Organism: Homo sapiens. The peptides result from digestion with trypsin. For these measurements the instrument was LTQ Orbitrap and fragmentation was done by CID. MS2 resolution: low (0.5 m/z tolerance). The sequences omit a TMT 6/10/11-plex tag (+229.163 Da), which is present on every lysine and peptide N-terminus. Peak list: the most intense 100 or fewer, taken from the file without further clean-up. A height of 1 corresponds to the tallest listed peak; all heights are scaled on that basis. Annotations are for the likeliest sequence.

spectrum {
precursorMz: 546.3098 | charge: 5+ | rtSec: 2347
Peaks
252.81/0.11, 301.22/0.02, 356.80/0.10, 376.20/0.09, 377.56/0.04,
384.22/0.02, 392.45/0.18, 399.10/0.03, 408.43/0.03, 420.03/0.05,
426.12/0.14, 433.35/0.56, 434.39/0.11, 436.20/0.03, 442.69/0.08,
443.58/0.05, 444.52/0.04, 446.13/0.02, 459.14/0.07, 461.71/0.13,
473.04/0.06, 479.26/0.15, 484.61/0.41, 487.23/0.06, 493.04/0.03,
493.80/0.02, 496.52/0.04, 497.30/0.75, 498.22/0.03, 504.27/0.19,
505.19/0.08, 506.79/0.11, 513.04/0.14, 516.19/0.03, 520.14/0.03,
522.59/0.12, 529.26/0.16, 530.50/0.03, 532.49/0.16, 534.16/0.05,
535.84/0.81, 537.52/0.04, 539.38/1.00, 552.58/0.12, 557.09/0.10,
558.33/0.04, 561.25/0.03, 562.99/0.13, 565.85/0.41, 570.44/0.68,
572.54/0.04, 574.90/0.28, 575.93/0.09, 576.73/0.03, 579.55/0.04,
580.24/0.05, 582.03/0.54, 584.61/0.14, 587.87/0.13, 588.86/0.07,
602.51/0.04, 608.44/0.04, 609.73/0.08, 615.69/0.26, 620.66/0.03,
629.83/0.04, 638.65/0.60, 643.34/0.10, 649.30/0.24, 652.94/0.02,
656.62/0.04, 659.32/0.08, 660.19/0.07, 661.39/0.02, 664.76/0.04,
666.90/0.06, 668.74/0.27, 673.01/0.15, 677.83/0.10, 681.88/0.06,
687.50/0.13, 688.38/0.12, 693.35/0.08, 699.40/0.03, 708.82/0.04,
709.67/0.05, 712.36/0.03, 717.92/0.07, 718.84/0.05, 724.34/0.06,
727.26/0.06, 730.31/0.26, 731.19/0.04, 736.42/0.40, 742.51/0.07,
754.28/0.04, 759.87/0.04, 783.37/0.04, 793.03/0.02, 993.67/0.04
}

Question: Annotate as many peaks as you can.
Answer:
* 376.20 = y(1)
* 433.35 = y(2)
* 504.27 = y(3)
* 252.81 = y(3)^2
* 522.59 = y(8)^2
* 587.87 = y(9)^2
* 638.65 = y(10)^2
* 529.26 = y(13)^3
* 562.99 = y(14)^3
* 582.03 = y(15)^3
* 615.69 = y(16)^3
* 649.30 = y(17)^3
* 673.01 = y(18)^3
* 712.36 = b(5)
* 783.37 = b(6)
* 677.83 = b(12)^2
* 434.39 = y(2) iso1
* 505.19 = y(3) iso1

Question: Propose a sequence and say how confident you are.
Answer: VTGPQATTGTPLVTMRPASQAGK [secure, 99%]

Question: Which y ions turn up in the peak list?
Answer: y1, y2, y3, y8, y9, y10, y13, y14, y15, y16, y17 and y18.

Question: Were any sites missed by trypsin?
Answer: It has none.

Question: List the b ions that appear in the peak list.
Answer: b5, b6 and b12.